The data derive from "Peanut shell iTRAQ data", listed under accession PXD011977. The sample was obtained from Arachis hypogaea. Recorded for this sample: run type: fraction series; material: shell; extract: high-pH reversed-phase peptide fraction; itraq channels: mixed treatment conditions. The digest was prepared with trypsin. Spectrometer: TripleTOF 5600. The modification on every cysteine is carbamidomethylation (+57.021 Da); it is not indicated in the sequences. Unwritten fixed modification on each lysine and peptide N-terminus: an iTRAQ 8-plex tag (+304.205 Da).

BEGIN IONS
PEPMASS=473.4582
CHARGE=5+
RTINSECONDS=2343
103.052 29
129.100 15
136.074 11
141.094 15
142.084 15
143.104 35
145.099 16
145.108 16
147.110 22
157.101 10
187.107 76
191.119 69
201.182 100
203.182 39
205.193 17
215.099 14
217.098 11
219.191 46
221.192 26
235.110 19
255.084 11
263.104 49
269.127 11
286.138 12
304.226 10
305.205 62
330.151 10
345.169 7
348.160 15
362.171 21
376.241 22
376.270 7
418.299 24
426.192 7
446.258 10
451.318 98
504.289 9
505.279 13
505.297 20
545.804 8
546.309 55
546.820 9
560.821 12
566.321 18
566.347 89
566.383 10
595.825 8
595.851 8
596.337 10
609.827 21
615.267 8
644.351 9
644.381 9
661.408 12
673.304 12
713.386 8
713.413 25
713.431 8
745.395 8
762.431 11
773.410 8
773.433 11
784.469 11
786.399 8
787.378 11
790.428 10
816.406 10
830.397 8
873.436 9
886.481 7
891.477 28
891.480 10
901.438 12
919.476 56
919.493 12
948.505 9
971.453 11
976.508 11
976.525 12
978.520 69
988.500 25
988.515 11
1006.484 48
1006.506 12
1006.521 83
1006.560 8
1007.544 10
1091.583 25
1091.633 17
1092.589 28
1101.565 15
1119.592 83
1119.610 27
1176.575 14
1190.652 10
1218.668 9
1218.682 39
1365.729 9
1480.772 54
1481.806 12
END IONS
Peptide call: AEREESLVFDVAFDK [confident, 99%]
Monoisotopic mass: 2362.2630 Da
Mass error: -3.5 ppm
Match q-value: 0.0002
Observed mass: 2362.255 Da
Residues whose order the peaks leave open: A1-E2, R3-E4, V11-A12
Annotated peaks:
int DVA: 286.138
int VFD: 362.171
y1: 451.318
b2: 505.297
y2: 566.347
b8²⁺: 609.827
y3: 713.413
b4-NH3: 773.410
b4: 790.428
a5: 891.480
b5: 919.476
a6: 978.520
b6-H2O: 988.500
b6: 1006.506
b7-H2O: 1101.565
b7: 1119.592
b8: 1218.668
b9: 1365.729
b10: 1480.772